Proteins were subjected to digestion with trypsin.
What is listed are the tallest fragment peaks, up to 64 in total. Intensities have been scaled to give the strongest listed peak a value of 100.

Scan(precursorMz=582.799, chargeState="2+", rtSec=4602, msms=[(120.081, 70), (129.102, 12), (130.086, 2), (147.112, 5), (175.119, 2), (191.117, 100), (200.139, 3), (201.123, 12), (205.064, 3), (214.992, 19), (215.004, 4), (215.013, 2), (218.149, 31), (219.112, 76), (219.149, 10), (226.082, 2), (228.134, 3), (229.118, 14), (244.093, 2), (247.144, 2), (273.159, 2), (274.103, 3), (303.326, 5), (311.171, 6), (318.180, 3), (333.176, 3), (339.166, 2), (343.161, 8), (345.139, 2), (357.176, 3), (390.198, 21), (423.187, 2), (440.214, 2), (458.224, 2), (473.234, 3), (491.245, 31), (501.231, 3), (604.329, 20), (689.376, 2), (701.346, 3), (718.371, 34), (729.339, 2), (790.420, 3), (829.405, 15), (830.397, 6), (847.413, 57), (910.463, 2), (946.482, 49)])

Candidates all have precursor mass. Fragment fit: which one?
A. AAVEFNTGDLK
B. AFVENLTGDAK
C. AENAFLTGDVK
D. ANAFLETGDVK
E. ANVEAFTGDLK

Answer: B
Count the b and y ions that match: 1 for A, 11 for B, 1 for C, 1 for D and 1 for E.

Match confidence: firm
What each peak is: 120.081 imm F; 129.102 y1-H2O; 130.086 y1-NH3; 147.112 y1; 191.117 a2; 200.139 y2-H2O; 201.123 y2-NH3; 218.149 y2; 219.112 b2; 219.149 int. FV-CO; 226.082 int. EN-H2O; 228.134 int. NL; 229.118 int. VE; 244.093 int. EN; 247.144 int. FV; 274.103 int. TGD; 318.180 b3; 333.176 y3; 339.166 int. ENL-H2O; 343.161 int. VEN; 345.139 int. TGDA; 357.176 int. ENL; 390.198 y4; 458.224 int. ENLT; 473.234 y5-H2O; 491.245 y5; 604.329 y6; 701.346 y7-NH3; 718.371 y7; 829.405 y8-H2O; 847.413 y8; 946.482 y9